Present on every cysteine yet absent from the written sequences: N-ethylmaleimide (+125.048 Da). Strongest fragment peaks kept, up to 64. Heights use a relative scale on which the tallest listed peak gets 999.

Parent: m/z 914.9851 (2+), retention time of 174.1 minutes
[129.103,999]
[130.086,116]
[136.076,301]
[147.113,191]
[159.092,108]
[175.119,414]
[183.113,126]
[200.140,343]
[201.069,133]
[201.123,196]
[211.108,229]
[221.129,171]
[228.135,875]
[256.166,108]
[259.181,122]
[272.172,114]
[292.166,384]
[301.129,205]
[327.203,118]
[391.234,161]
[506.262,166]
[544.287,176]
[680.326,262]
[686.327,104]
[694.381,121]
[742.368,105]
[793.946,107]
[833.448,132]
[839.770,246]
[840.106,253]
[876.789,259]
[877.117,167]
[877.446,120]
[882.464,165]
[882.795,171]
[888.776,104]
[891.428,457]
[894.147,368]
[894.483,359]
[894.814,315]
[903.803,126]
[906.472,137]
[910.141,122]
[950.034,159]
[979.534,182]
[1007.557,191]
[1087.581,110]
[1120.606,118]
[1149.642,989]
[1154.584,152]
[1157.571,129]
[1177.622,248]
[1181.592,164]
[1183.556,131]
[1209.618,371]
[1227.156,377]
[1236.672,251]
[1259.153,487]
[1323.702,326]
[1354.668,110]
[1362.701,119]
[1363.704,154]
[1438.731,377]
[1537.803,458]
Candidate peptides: {"YKVDSSPGNFSLFIVR": "fairly confident"}
Mods: none
Chemical formula: C85H129N21O24
Precursor mass error: +2.0 ppm
Intensity explained: 28%
Bond coverage: 7 of 15
From protein: LD40758p (Rassf, Q9VCQ7)
Species: Drosophila melanogaster
Observed mass: 1827.956 Da
Order not fixed by the main ion series: P7-V15
Assigned peaks:
imm. Y: 136.08
y1: 175.12
b2: 292.17
b3: 391.23
b4: 506.26
b6: 680.33
y15²⁺: 833.45
parent-NH3²⁺: 906.47
y10: 1149.64
y11: 1236.67
y12: 1323.70
y13: 1438.73
y14: 1537.80

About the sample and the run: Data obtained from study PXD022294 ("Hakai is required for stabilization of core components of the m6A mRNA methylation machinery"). The sample is from Drosophila melanogaster. Conditions of this sample: strain: S2R+; material: cells; genotype: control knockdown (lacZ dsRNA). Peptides were generated by digestion with trypsin. Acquisition: HCD on Q Exactive Plus.